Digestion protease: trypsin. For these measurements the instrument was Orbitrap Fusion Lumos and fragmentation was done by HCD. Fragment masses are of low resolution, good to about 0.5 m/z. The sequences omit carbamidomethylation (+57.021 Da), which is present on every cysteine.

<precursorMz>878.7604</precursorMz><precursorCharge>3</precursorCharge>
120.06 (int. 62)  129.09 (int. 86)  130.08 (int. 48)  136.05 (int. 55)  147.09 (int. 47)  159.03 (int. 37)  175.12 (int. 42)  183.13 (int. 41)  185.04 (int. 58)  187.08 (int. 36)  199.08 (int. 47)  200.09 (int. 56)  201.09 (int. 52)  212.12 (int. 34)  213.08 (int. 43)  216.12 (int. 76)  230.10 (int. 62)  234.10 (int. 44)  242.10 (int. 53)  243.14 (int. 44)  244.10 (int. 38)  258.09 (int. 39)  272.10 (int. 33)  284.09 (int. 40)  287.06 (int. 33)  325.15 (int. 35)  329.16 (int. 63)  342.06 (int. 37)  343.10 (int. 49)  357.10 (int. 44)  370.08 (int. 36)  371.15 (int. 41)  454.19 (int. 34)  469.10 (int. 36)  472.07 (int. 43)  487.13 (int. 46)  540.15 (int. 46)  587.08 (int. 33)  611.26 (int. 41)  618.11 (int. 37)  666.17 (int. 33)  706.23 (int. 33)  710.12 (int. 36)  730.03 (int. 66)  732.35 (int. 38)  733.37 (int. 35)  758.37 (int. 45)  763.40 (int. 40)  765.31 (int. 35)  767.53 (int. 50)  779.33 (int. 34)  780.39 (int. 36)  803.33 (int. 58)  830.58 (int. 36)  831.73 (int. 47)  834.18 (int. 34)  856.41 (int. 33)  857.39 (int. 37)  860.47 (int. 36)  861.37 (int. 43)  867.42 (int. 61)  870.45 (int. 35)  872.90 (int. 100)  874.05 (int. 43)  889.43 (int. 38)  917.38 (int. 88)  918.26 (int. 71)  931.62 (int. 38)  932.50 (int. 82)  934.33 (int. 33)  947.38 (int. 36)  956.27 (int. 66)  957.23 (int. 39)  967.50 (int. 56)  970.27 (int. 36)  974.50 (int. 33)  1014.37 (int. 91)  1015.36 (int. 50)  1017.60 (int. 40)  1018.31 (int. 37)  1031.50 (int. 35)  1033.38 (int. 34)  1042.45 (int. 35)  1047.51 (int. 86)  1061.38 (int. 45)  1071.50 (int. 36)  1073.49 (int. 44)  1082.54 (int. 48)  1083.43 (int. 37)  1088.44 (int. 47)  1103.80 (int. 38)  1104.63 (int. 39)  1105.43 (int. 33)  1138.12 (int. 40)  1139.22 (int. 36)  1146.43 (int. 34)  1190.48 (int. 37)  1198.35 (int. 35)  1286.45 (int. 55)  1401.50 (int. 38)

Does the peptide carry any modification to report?
No reportable modification.

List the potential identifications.
QTLQETAESLDVEEEEAKEQLSK - very strong

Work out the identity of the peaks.
147.09 y1+, 230.10 b2+, 234.10 y2+, 343.10 b3+, 710.12 y12++, 732.35 y6+, 767.53 y13++, 803.33 y7+, 867.42 y15++, 872.90 parent-H2O+++, 932.50 y8+, 967.50 y17++, 1018.31 y18++, 1061.38 y9+, 1082.54 y19++, 1146.43 y20++, 1190.48 y10+

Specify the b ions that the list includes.
b2 and b3.

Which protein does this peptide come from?
Spermatogenesis-associated protein 20-like TRX domain-containing protein (A0A913YRN8), residues 461 to 483.